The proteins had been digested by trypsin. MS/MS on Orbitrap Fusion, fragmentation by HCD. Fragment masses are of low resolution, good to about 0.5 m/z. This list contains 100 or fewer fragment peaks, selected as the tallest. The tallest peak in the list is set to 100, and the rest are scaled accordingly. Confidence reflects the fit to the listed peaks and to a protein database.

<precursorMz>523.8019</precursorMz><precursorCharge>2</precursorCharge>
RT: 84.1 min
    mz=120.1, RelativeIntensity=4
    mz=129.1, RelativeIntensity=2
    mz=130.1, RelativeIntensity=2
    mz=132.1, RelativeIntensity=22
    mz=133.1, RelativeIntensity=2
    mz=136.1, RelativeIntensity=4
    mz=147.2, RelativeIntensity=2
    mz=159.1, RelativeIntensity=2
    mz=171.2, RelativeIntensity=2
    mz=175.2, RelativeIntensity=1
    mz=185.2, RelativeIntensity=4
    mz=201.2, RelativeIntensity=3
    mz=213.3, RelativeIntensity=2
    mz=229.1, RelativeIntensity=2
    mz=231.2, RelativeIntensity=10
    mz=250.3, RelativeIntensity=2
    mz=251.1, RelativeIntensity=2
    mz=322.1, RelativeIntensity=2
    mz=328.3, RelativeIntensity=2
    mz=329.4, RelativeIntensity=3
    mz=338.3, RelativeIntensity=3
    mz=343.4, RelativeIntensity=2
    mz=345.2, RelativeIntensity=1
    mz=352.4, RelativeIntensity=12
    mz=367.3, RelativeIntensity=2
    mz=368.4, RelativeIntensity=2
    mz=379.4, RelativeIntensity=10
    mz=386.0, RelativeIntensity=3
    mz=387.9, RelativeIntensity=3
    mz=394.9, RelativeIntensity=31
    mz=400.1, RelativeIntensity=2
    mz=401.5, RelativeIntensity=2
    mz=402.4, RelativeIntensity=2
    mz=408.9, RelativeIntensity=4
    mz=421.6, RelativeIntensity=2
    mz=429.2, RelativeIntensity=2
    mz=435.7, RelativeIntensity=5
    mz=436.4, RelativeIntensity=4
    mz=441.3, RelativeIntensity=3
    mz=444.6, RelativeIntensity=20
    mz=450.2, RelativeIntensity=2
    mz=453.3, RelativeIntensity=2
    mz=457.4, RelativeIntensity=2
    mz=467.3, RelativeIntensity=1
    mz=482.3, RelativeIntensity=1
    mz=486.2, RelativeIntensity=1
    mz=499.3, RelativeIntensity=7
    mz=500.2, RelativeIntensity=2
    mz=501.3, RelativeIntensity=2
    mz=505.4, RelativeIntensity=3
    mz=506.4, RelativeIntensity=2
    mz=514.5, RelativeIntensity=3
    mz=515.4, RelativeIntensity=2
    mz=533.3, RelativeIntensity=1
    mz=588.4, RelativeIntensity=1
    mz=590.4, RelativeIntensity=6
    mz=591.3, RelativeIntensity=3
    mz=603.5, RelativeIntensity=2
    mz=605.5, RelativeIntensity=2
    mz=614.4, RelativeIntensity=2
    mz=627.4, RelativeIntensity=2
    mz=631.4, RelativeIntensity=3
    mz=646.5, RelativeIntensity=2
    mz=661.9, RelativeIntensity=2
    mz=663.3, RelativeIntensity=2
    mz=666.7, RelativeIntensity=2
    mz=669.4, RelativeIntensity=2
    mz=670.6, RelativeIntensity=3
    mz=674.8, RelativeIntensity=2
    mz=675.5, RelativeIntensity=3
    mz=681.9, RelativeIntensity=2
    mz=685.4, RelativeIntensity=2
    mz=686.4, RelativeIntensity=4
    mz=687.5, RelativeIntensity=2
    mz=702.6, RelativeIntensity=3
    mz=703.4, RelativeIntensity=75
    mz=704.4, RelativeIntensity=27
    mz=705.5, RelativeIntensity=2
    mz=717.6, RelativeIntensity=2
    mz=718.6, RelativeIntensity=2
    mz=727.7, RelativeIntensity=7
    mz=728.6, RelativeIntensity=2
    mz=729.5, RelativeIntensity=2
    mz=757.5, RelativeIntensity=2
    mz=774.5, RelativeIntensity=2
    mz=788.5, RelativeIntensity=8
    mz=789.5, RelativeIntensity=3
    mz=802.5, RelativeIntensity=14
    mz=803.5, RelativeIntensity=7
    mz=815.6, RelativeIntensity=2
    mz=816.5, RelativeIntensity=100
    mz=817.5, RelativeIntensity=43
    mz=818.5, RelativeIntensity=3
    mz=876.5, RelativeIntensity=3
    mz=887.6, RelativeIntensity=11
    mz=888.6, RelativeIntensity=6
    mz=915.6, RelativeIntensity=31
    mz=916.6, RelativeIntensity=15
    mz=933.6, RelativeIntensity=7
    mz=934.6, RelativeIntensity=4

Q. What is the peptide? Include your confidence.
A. IGNRFDLVL
How sure: 99%
Other contenders: n/a

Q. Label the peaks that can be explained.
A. 120.1: Imm-F | 132.1: y1 | 231.2: y2 | 352.4: b6(2+) | 686.4: b6-NH3 | 687.5: b6-NH3 M+1 | 703.4: b6 | 704.4: b6 M+1 | 788.5: a7 | 816.5: b7 | 817.5: b7 M+1 | 876.5: y7 | 887.6: a8 | 915.6: b8 | 933.6: y8 | 934.6: y8 M+1

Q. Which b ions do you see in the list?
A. b6, b7 and b8.

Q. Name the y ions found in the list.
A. y1, y2, y7 and y8.